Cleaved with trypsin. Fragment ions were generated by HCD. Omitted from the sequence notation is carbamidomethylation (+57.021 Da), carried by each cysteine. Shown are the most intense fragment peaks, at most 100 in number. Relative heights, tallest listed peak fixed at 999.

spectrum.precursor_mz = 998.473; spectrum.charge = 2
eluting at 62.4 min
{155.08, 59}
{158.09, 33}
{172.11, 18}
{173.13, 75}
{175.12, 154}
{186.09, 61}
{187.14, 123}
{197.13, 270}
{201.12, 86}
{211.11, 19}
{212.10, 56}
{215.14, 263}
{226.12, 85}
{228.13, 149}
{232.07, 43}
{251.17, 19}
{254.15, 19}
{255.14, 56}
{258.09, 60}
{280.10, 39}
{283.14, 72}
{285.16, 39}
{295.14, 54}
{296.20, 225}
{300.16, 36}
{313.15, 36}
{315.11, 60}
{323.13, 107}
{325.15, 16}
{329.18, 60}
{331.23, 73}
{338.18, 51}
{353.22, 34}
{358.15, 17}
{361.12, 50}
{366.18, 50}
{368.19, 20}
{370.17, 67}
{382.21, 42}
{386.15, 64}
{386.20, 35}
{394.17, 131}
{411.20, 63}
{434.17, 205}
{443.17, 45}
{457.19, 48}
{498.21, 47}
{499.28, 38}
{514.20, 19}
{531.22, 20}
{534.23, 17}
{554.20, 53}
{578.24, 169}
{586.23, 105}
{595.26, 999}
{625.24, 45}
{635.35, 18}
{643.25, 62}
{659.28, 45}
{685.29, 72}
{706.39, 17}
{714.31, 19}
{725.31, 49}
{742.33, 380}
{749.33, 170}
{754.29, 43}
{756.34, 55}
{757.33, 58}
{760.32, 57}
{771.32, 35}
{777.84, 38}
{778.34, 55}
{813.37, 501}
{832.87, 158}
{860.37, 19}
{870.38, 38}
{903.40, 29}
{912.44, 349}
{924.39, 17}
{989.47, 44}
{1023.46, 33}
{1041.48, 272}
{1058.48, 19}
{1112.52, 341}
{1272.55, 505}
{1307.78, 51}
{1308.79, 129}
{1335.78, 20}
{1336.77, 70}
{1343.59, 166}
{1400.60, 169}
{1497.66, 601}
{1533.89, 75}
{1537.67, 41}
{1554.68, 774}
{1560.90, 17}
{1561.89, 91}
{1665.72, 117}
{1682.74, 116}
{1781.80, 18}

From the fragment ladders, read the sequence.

Neutral mass 1994.931 Da (precursor m/z 998.473, 2+).

Take water plus a proton (19.018) as the start and read the y series from the C-terminus:
y1 175.12: +156.10 = R
y2 338.18: +163.06 = Y
y3 498.21: +160.03 = C(+57.02)
y4 595.26: +97.05 = P
y5 742.33: +147.07 = F
y6 813.37: +71.04 = A
y7 912.44: +99.07 = V
y8 1041.48: +129.04 = E
y9 1112.52: +71.04 = A
y10 1272.55: +160.03 = C(+57.02)
y11 1343.59: +71.04 = A
y12 1400.60: +57.01 = G
y13 1497.66: +97.06 = P
y14 1554.68: +57.02 = G
y15 1682.74: +128.06 = Q
y16 1781.80: +99.06 = V
Final y -> MH+: 214.14 = tentatively L/I + T, order unknown

b series, N-terminal end first, starting from the mass of a proton (1.007):
b2 215.14: +214.13 = tentatively L/I + T, order unknown
b? 499.28: +284.14 = tentatively F + H, or Q + R, order unknown

Together the steps give [214.13 Da]VQGPGACAEVAFPCYR, with each open stretch written as its mass.

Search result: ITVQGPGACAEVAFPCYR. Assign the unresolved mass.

Gap 214.13 -> IT (214.132)
Total: 1994.934 Da calculated, 1994.931 Da from the precursor.

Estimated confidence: 0.99
Marked peaks: 155.08 = int GP | 158.09 = y1-NH3 | 173.13 = int TV-CO | 175.12 = y1 | 186.09 = int QG | 187.14 = a2 | 197.13 = b2-H2O | 201.12 = int TV | 212.10 = int GPG | 215.14 = b2 | 226.12 = int PGA | 228.13 = int VQ | 232.07 = int AC | 258.09 = int PC | 283.14 = int QGP | 285.16 = int VQG | 296.20 = b3-H2O | 338.18 = y2 | 361.12 = int CAE | 382.21 = int VQGP | 386.15 = int PGAC | 386.20 = int TVQG | 457.19 = int PGACA | 498.21 = y3 | 499.28 = b5 | 578.24 = y4-NH3 | 586.23 = int PGACAE | 595.26 = y4 | 635.35 = b7-H2O | 706.39 = b8-H2O | 725.31 = y5-NH3 | 742.33 = y5 | 749.33 = y13++ | 777.84 = y14++ | 778.34 = y14++ isotope | 813.37 = y6 | 832.87 = y15-H2O++ | 912.44 = y7 | 989.47 = precursor-H2O++ | 1023.46 = y8-H2O | 1041.48 = y8 | 1112.52 = y9 | 1272.55 = y10 | 1343.59 = y11 | 1400.60 = y12 | 1497.66 = y13 | 1554.68 = y14 | 1665.72 = y15-NH3 | 1682.74 = y15 | 1781.80 = y16